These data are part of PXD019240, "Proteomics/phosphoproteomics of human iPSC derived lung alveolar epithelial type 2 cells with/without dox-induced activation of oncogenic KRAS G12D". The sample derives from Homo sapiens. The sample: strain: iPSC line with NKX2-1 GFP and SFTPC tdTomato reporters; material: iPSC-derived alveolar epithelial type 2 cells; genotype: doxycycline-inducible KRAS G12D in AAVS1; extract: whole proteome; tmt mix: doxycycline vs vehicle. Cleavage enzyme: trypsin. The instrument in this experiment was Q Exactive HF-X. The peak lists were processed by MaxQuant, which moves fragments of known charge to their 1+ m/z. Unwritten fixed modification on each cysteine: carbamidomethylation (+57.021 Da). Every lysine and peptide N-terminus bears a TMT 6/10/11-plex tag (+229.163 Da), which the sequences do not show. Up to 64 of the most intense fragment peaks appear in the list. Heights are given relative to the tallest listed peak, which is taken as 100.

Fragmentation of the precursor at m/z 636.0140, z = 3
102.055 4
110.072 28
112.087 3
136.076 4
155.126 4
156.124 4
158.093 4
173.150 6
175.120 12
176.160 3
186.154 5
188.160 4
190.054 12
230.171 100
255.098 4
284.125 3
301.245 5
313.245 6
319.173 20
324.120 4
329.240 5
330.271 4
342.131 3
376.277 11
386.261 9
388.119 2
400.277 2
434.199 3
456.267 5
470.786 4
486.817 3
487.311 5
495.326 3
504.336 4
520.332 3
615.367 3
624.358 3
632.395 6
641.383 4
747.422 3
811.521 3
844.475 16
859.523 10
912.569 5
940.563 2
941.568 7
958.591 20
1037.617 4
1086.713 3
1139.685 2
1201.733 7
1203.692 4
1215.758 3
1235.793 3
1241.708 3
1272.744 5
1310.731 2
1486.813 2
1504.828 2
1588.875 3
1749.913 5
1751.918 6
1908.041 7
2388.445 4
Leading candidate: VASKQLEEEDGSR
Confidence: 90%
Calculated mass: 1905.0209 Da
Precursor mass error: -0.4 ppm
Bonds covered: 7 of 12
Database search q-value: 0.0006
Protein match: Coatomer subunit gamma-1 (COPG1, Q9Y678)
Position in protein: 235-247
Species: Homo sapiens
Measured neutral mass: 1905.020 Da
Annotated peaks: 102.055: imm E, 112.087: imm R-NH3, 158.093: y1-NH3+, 175.120: y1+, 230.171: intact tag, 301.245: a1+, 319.173: y3+, 329.240: b1+, 400.277: b2+, 434.199: y4+, 486.817: b5++, 487.311: b3+